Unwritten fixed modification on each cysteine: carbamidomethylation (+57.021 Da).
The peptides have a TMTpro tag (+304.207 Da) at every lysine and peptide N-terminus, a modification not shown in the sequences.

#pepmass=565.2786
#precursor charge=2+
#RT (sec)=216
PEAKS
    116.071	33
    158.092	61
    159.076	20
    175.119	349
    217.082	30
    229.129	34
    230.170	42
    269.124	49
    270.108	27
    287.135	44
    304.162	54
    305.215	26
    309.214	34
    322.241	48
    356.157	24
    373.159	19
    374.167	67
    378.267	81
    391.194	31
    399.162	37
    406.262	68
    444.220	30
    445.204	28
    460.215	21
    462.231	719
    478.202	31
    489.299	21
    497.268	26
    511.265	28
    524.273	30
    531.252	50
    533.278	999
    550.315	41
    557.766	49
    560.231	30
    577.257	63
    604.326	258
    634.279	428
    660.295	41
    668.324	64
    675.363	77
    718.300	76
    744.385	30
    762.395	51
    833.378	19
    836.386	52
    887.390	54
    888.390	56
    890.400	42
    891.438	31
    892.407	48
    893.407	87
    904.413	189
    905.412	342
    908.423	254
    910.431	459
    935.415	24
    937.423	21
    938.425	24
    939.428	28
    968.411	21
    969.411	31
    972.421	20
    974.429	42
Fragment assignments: 175.12 [y_1] | 304.16 [y_2] | 391.19 [y_3] | 462.23 [y_4] | 577.26 [y_5] | 406.26 [b_1] | 668.32 [b_3] | 158.09 [y_1-NH3] | 287.14 [y_2-NH3] | 374.17 [y_3-NH3] | 444.22 [y_4-H2O] | 445.20 [y_4-NH3] | 560.23 [y_5-NH3] | 660.30 [y_6-CH4SO] | 489.30 [b_2-CH4SO] | 604.33 [b_3-CH4SO] | 675.36 [b_4-CH4SO] | 762.40 [b_5-CH4SO] | 891.44 [b_6-CH4SO] | 937.42 [b_6-H2O] | 378.27 [a_1] | 533.28 [parent-CH4SO++] | 305.22 [cleaved tag] | 938.43 [b_6-H2O isotope] | 939.43 [b_6-H2O 2nd isotope]
Plausible peptides: {"TM(+15.99)DASER": "99%"}
Modified residues: oxidation on M2
Calculated monoisotopic mass: 1128.5406 Da
Mass error: +1.8 ppm
Share of listed intensity explained: 53%
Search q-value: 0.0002
Order not fixed by the main ion series: none

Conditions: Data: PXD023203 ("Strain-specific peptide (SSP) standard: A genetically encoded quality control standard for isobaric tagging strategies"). The material is from Mus musculus. Experimental condition: material: liver; mixed channels: liver from 8 mouse strains (129S1/SvImJ, A/J, C57BL/6J, CAST/EiJ, NOD/ShiLtJ, NZO/HlLtJ, PWK/PhJ, WSB/EiJ). The proteins had been digested by trypsin. MS2 spectra: HCD, acquired on Orbitrap Eclipse.